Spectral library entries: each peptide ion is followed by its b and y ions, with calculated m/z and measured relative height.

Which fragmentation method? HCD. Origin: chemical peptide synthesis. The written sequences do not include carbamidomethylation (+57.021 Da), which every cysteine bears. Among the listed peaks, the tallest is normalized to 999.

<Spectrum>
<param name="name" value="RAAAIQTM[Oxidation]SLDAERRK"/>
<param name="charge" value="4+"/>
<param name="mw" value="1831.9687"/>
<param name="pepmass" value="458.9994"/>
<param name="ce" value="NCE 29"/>
<peaks>
  <ion mz="147.113" y="40" assignment="y1"/>
  <ion mz="230.161" y="20" assignment="y3^2"/>
  <ion mz="242.156" y="40" assignment="b5^2"/>
  <ion mz="299.183" y="50" assignment="b3"/>
  <ion mz="306.185" y="40" assignment="b6^2"/>
  <ion mz="330.201" y="140" assignment="y5^2"/>
  <ion mz="356.709" y="20" assignment="b7^2"/>
  <ion mz="370.220" y="999" assignment="b4"/>
  <ion mz="374.529" y="20" assignment="y9^3"/>
  <ion mz="387.714" y="40" assignment="y6^2"/>
  <ion mz="408.212" y="60" assignment="y10^3"/>
  <ion mz="444.257" y="60" assignment="y7^2"/>
  <ion mz="450.898" y="10" assignment="y11^3"/>
  <ion mz="483.304" y="539" assignment="b5"/>
  <ion mz="487.773" y="320" assignment="y8^2"/>
  <ion mz="561.290" y="260" assignment="y9^2"/>
  <ion mz="562.962" y="20" assignment="b15^3"/>
  <ion mz="611.362" y="120" assignment="b6"/>
  <ion mz="611.814" y="519" assignment="y10^2"/>
  <ion mz="675.843" y="130" assignment="y11^2"/>
</peaks>
</Spectrum>

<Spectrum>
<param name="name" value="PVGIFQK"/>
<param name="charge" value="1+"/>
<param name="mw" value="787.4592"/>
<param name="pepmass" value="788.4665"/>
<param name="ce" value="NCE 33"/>
<peaks>
  <ion mz="147.113" y="350" assignment="y1"/>
  <ion mz="197.128" y="240" assignment="b2"/>
  <ion mz="254.150" y="999" assignment="b3"/>
  <ion mz="275.171" y="220" assignment="y2"/>
  <ion mz="367.234" y="420" assignment="b4"/>
  <ion mz="422.240" y="549" assignment="y3"/>
  <ion mz="514.302" y="190" assignment="b5"/>
  <ion mz="592.345" y="200" assignment="y5"/>
</peaks>
</Spectrum>

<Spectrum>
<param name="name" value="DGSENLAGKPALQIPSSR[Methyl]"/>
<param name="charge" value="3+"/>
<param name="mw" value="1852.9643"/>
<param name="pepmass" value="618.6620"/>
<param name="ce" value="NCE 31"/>
<peaks>
  <ion mz="173.056" y="60" assignment="b2"/>
  <ion mz="189.135" y="30" assignment="y1"/>
  <ion mz="230.629" y="140" assignment="y4^2"/>
  <ion mz="260.088" y="90" assignment="b3"/>
  <ion mz="363.199" y="50" assignment="y3"/>
  <ion mz="389.130" y="30" assignment="b4"/>
  <ion mz="460.251" y="999" assignment="y4"/>
  <ion mz="491.788" y="260" assignment="y9^2"/>
  <ion mz="503.173" y="40" assignment="b5"/>
  <ion mz="555.835" y="80" assignment="y10^2"/>
  <ion mz="573.336" y="240" assignment="y5"/>
  <ion mz="584.346" y="180" assignment="y11^2"/>
  <ion mz="616.257" y="100" assignment="b6"/>
  <ion mz="619.864" y="460" assignment="y12^2"/>
  <ion mz="641.325" y="10" assignment="b13^2"/>
  <ion mz="676.406" y="140" assignment="y13^2"/>
  <ion mz="687.294" y="40" assignment="b7"/>
  <ion mz="701.394" y="210" assignment="y6"/>
  <ion mz="733.428" y="190" assignment="y14^2"/>
  <ion mz="797.949" y="50" assignment="y15^2"/>
  <ion mz="814.478" y="90" assignment="y7"/>
  <ion mz="841.465" y="20" assignment="y16^2"/>
  <ion mz="872.411" y="20" assignment="b9"/>
  <ion mz="885.515" y="50" assignment="y8"/>
  <ion mz="982.568" y="579" assignment="y9"/>
  <ion mz="1040.501" y="20" assignment="b11"/>
  <ion mz="1153.585" y="20" assignment="b12"/>
  <ion mz="1167.684" y="20" assignment="y11"/>
  <ion mz="1281.643" y="30" assignment="b13"/>
</peaks>
</Spectrum>

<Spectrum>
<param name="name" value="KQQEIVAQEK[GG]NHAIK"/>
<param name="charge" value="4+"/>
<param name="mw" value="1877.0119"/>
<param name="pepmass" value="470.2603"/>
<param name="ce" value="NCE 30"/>
<peaks>
  <ion mz="147.113" y="220" assignment="y1"/>
  <ion mz="257.161" y="60" assignment="b2"/>
  <ion mz="257.635" y="30" assignment="b4^2"/>
  <ion mz="260.197" y="100" assignment="y2"/>
  <ion mz="314.177" y="50" assignment="b5^2"/>
  <ion mz="331.234" y="70" assignment="y3"/>
  <ion mz="384.876" y="40" assignment="y9^3"/>
  <ion mz="385.219" y="120" assignment="b3"/>
  <ion mz="470.916" y="120" assignment="b11^3"/>
  <ion mz="477.262" y="90" assignment="y7^2"/>
  <ion mz="514.262" y="739" assignment="b4"/>
  <ion mz="541.291" y="170" assignment="y8^2"/>
  <ion mz="576.810" y="999" assignment="y9^2"/>
  <ion mz="582.336" y="80" assignment="y5"/>
  <ion mz="626.344" y="579" assignment="y10^2"/>
  <ion mz="627.346" y="729" assignment="b5"/>
  <ion mz="648.849" y="60" assignment="b10^2"/>
  <ion mz="726.414" y="150" assignment="b6"/>
  <ion mz="824.474" y="100" assignment="y6"/>
  <ion mz="953.516" y="220" assignment="y7"/>
</peaks>
</Spectrum>

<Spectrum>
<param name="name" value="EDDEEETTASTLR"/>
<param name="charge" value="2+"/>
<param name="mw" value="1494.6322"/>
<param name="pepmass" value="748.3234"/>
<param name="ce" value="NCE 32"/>
<peaks>
  <ion mz="175.119" y="130" assignment="y1"/>
  <ion mz="245.077" y="370" assignment="b2"/>
  <ion mz="288.203" y="70" assignment="y2"/>
  <ion mz="360.104" y="170" assignment="b3"/>
  <ion mz="389.251" y="130" assignment="y3"/>
  <ion mz="476.283" y="380" assignment="y4"/>
  <ion mz="489.146" y="100" assignment="b4"/>
  <ion mz="547.320" y="400" assignment="y5"/>
  <ion mz="618.189" y="60" assignment="b5"/>
  <ion mz="648.367" y="569" assignment="y6"/>
  <ion mz="747.232" y="20" assignment="b6"/>
  <ion mz="749.415" y="999" assignment="y7"/>
  <ion mz="878.458" y="909" assignment="y8"/>
  <ion mz="1007.500" y="659" assignment="y9"/>
  <ion mz="1136.543" y="170" assignment="y10"/>
  <ion mz="1251.570" y="180" assignment="y11"/>
  <ion mz="1366.597" y="20" assignment="y12"/>
</peaks>
</Spectrum>

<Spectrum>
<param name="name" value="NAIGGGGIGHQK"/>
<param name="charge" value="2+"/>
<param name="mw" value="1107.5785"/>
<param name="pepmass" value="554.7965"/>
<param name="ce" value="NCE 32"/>
<peaks>
  <ion mz="147.113" y="20" assignment="y1"/>
  <ion mz="186.087" y="549" assignment="b2"/>
  <ion mz="275.171" y="40" assignment="y2"/>
  <ion mz="299.171" y="310" assignment="b3"/>
  <ion mz="356.193" y="20" assignment="b4"/>
  <ion mz="377.204" y="40" assignment="y8^2"/>
  <ion mz="405.714" y="110" assignment="y9^2"/>
  <ion mz="412.230" y="80" assignment="y3"/>
  <ion mz="462.257" y="150" assignment="y10^2"/>
  <ion mz="469.252" y="150" assignment="y4"/>
  <ion mz="497.775" y="30" assignment="y11^2"/>
  <ion mz="582.336" y="30" assignment="y5"/>
  <ion mz="639.357" y="40" assignment="y6"/>
  <ion mz="696.379" y="70" assignment="y7"/>
  <ion mz="753.400" y="170" assignment="y8"/>
  <ion mz="810.422" y="999" assignment="y9"/>
  <ion mz="923.506" y="230" assignment="y10"/>
</peaks>
</Spectrum>

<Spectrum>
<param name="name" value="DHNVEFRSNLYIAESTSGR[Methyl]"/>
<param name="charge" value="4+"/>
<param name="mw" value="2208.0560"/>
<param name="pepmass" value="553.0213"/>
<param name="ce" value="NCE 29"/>
<peaks>
  <ion mz="189.135" y="40" assignment="y1"/>
  <ion mz="217.622" y="10" assignment="y4^2"/>
  <ion mz="246.156" y="80" assignment="y2"/>
  <ion mz="253.093" y="140" assignment="b2"/>
  <ion mz="261.138" y="20" assignment="y5^2"/>
  <ion mz="333.188" y="210" assignment="y3"/>
  <ion mz="367.136" y="50" assignment="b3"/>
  <ion mz="434.236" y="200" assignment="y4"/>
  <ion mz="466.204" y="20" assignment="b4"/>
  <ion mz="521.268" y="500" assignment="y5"/>
  <ion mz="550.249" y="310" assignment="b9^2"/>
  <ion mz="606.791" y="999" assignment="b10^2"/>
  <ion mz="650.310" y="320" assignment="y6"/>
  <ion mz="674.317" y="250" assignment="b18^3"/>
  <ion mz="688.323" y="809" assignment="b11^2"/>
  <ion mz="721.348" y="350" assignment="y7"/>
  <ion mz="744.865" y="230" assignment="b12^2"/>
  <ion mz="780.384" y="120" assignment="b13^2"/>
  <ion mz="834.432" y="40" assignment="y8"/>
  <ion mz="844.905" y="20" assignment="b14^2"/>
  <ion mz="1212.576" y="40" assignment="b10"/>
  <ion mz="1375.639" y="30" assignment="b11"/>
</peaks>
</Spectrum>

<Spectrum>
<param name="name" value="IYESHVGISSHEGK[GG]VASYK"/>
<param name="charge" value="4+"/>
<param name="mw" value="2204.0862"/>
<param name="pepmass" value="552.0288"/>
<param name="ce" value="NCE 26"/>
<peaks>
  <ion mz="147.113" y="20" assignment="y1"/>
  <ion mz="277.155" y="60" assignment="b2"/>
  <ion mz="315.648" y="10" assignment="b5^2"/>
  <ion mz="406.197" y="10" assignment="b3"/>
  <ion mz="525.942" y="10" assignment="y14^3"/>
  <ion mz="546.934" y="20" assignment="b14^3"/>
  <ion mz="571.629" y="40" assignment="y15^3"/>
  <ion mz="600.639" y="70" assignment="y16^3"/>
  <ion mz="630.288" y="20" assignment="b5"/>
  <ion mz="643.654" y="509" assignment="y17^3"/>
  <ion mz="653.823" y="40" assignment="y11^2"/>
  <ion mz="698.008" y="999" assignment="y18^3"/>
  <ion mz="710.365" y="20" assignment="y12^2"/>
  <ion mz="738.876" y="160" assignment="y13^2"/>
  <ion mz="788.410" y="50" assignment="y14^2"/>
  <ion mz="856.939" y="10" assignment="y15^2"/>
  <ion mz="866.473" y="20" assignment="y7"/>
  <ion mz="900.455" y="30" assignment="y16^2"/>
  <ion mz="995.516" y="10" assignment="y8"/>
</peaks>
</Spectrum>

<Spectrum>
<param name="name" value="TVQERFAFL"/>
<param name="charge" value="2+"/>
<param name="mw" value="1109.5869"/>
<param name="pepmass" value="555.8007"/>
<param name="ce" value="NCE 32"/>
<peaks>
  <ion mz="132.102" y="120" assignment="y1"/>
  <ion mz="201.123" y="170" assignment="b2"/>
  <ion mz="279.170" y="140" assignment="y2"/>
  <ion mz="329.182" y="10" assignment="b3"/>
  <ion mz="381.201" y="20" assignment="b6^2"/>
  <ion mz="614.326" y="70" assignment="b5"/>
  <ion mz="653.377" y="70" assignment="y5"/>
  <ion mz="761.394" y="60" assignment="b6"/>
  <ion mz="782.420" y="200" assignment="y6"/>
  <ion mz="832.431" y="310" assignment="b7"/>
  <ion mz="910.478" y="999" assignment="y7"/>
  <ion mz="979.500" y="140" assignment="b8"/>
  <ion mz="1009.547" y="30" assignment="y8"/>
</peaks>
</Spectrum>

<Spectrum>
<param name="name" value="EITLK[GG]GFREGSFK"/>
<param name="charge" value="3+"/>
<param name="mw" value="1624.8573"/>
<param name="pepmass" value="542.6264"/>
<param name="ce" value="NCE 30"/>
<peaks>
  <ion mz="147.113" y="70" assignment="y1"/>
  <ion mz="243.134" y="60" assignment="b2"/>
  <ion mz="294.181" y="30" assignment="y2"/>
  <ion mz="344.182" y="10" assignment="b3"/>
  <ion mz="362.193" y="20" assignment="y6^2"/>
  <ion mz="435.727" y="30" assignment="y7^2"/>
  <ion mz="438.235" y="20" assignment="y4"/>
  <ion mz="464.238" y="410" assignment="y8^2"/>
  <ion mz="567.277" y="20" assignment="y5"/>
  <ion mz="585.307" y="539" assignment="y9^2"/>
  <ion mz="641.849" y="320" assignment="y10^2"/>
  <ion mz="692.373" y="999" assignment="y11^2"/>
  <ion mz="723.378" y="20" assignment="y6"/>
  <ion mz="748.915" y="30" assignment="y12^2"/>
  <ion mz="927.468" y="90" assignment="y8"/>
  <ion mz="1169.606" y="30" assignment="y9"/>
</peaks>
</Spectrum>

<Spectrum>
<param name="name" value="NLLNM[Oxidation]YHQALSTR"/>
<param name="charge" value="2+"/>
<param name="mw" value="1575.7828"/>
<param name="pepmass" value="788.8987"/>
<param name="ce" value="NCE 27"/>
<peaks>
  <ion mz="175.119" y="120" assignment="y1"/>
  <ion mz="228.134" y="609" assignment="b2"/>
  <ion mz="276.167" y="90" assignment="y2"/>
  <ion mz="341.218" y="390" assignment="b3"/>
  <ion mz="363.199" y="410" assignment="y3"/>
  <ion mz="406.722" y="10" assignment="y7^2"/>
  <ion mz="455.261" y="110" assignment="b4"/>
  <ion mz="476.283" y="230" assignment="y4"/>
  <ion mz="488.254" y="20" assignment="y8^2"/>
  <ion mz="547.320" y="380" assignment="y5"/>
  <ion mz="561.772" y="90" assignment="y9^2"/>
  <ion mz="602.297" y="110" assignment="b5"/>
  <ion mz="618.793" y="579" assignment="y10^2"/>
  <ion mz="651.319" y="20" assignment="b11^2"/>
  <ion mz="675.335" y="999" assignment="y11^2"/>
  <ion mz="731.877" y="210" assignment="y12^2"/>
  <ion mz="765.360" y="60" assignment="b6"/>
  <ion mz="812.437" y="559" assignment="y7"/>
  <ion mz="902.419" y="120" assignment="b7"/>
  <ion mz="975.501" y="380" assignment="y8"/>
  <ion mz="1030.477" y="110" assignment="b8"/>
  <ion mz="1101.515" y="120" assignment="b9"/>
  <ion mz="1122.536" y="160" assignment="y9"/>
  <ion mz="1214.599" y="130" assignment="b10"/>
  <ion mz="1236.579" y="460" assignment="y10"/>
  <ion mz="1349.663" y="170" assignment="y11"/>
</peaks>
</Spectrum>

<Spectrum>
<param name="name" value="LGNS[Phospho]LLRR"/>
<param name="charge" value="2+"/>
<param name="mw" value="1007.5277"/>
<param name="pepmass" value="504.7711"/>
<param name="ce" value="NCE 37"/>
<peaks>
  <ion mz="171.113" y="210" assignment="b2"/>
  <ion mz="175.119" y="999" assignment="y1"/>
  <ion mz="279.198" y="120" assignment="y4^2"/>
  <ion mz="285.156" y="60" assignment="b3"/>
  <ion mz="331.220" y="50" assignment="y2"/>
  <ion mz="444.304" y="60" assignment="y3"/>
  <ion mz="557.388" y="70" assignment="y4"/>
</peaks>
</Spectrum>

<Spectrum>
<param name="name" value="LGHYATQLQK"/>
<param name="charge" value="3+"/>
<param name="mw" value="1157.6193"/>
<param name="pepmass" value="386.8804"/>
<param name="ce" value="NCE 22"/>
<peaks>
  <ion mz="147.113" y="220" assignment="y1"/>
  <ion mz="171.113" y="10" assignment="b2"/>
  <ion mz="194.631" y="40" assignment="y3^2"/>
  <ion mz="236.121" y="10" assignment="b4^2"/>
  <ion mz="258.661" y="60" assignment="y4^2"/>
  <ion mz="271.640" y="70" assignment="b5^2"/>
  <ion mz="275.171" y="140" assignment="y2"/>
  <ion mz="308.172" y="390" assignment="b3"/>
  <ion mz="309.184" y="80" assignment="y5^2"/>
  <ion mz="322.164" y="110" assignment="b6^2"/>
  <ion mz="386.193" y="150" assignment="b7^2"/>
  <ion mz="388.255" y="689" assignment="y3"/>
  <ion mz="426.235" y="10" assignment="y7^2"/>
  <ion mz="442.735" y="40" assignment="b8^2"/>
  <ion mz="471.235" y="90" assignment="b4"/>
  <ion mz="494.764" y="40" assignment="y8^2"/>
  <ion mz="506.764" y="40" assignment="b9^2"/>
  <ion mz="516.314" y="380" assignment="y4"/>
  <ion mz="523.275" y="999" assignment="y9^2"/>
  <ion mz="542.272" y="260" assignment="b5"/>
  <ion mz="617.362" y="240" assignment="y5"/>
  <ion mz="643.320" y="150" assignment="b6"/>
  <ion mz="688.399" y="90" assignment="y6"/>
  <ion mz="771.378" y="150" assignment="b7"/>
  <ion mz="851.462" y="120" assignment="y7"/>
  <ion mz="884.462" y="40" assignment="b8"/>
</peaks>
</Spectrum>